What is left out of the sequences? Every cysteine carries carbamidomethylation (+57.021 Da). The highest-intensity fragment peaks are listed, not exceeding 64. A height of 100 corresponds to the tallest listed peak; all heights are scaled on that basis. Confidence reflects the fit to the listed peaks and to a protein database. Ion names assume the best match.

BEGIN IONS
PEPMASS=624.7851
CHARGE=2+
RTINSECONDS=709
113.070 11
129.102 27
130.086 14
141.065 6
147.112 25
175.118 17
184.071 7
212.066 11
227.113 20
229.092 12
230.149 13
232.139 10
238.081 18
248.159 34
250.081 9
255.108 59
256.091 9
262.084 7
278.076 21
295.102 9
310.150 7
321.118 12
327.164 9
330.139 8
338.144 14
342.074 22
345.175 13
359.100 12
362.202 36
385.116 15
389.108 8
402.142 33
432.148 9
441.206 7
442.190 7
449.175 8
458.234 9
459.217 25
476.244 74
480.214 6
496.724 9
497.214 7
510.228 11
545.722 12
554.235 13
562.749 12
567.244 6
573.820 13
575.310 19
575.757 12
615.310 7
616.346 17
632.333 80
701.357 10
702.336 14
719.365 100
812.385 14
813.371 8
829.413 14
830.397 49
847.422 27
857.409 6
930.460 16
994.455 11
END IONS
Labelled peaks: y1 147.112 | y2 248.159 | y3 362.202 | y4 476.244 | y5 575.310 | y6 632.333 | y7 719.365 | y8 847.422 | b3 402.142 | y1-H2O 129.102 | y1-NH3 130.086 | y2-H2O 230.149 | y3-NH3 345.175 | y4-H2O 458.234 | y4-NH3 459.217 | y6-NH3 615.310 | y7-H2O 701.357 | y7-NH3 702.336 | y8-H2O 829.413 | y8-NH3 830.397 | b3-NH3 385.116 | internal NN 229.092 | internal NNT 330.139
Peptide: [Acetyl]-NNMQSGVNNTK
Estimated probability: 99%
Runners-up: n/a
Mods: acetylation on the N-terminus; Elemental formula: C48H81N17O20S; Monoisotopic mass: 1247.5564 Da; Bond coverage: 8 of 10; Taxon: Homo sapiens

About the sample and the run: Organism(s): Homo sapiens. Peptides were generated by digestion with trypsin. MS2 fragmentation method: HCD.